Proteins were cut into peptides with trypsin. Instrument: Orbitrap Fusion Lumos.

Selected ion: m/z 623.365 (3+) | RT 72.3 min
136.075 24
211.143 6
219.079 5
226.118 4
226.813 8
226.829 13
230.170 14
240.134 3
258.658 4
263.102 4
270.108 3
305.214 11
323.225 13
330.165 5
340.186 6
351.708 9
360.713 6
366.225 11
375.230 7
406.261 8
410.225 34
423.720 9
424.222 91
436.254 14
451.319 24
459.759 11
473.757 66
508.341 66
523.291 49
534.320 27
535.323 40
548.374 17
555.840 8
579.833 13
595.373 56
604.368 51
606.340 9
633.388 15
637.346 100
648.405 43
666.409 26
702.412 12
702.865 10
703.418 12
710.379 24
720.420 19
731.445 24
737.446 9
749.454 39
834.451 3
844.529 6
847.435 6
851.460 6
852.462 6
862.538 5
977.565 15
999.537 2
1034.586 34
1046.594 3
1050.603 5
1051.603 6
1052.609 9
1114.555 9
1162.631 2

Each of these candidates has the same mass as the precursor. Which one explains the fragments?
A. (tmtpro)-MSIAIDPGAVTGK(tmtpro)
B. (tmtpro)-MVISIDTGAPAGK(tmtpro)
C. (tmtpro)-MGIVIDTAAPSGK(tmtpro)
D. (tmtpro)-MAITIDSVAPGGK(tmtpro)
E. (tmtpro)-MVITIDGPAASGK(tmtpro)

Choose E, (tmtpro)-MVITIDGPAASGK(tmtpro). b and y ions matched in the spectrum: 4 for A, 5 for B, 5 for C, 4 for D and 12 for E.

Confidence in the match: confident, 99%
Annotated peaks: 508.34 = y2, 595.37 = y3, 648.41 = b3, 535.32 = b2, 749.45 = b4, 1034.59 = b7, 666.41 = y4, 451.32 = y1, 731.45 = b4-H2O, 720.42 = y5-NH3, 977.57 = b6, 436.25 = b1, 305.21 = cleaved tag, 737.45 = y5, 844.53 = b5-H2O, 360.71 = y5-NH3(2+), 862.54 = b5, 330.17 = internal-TID, 226.12 = internal-GPA, 270.11 = internal-DGP, 240.13 = internal-PAA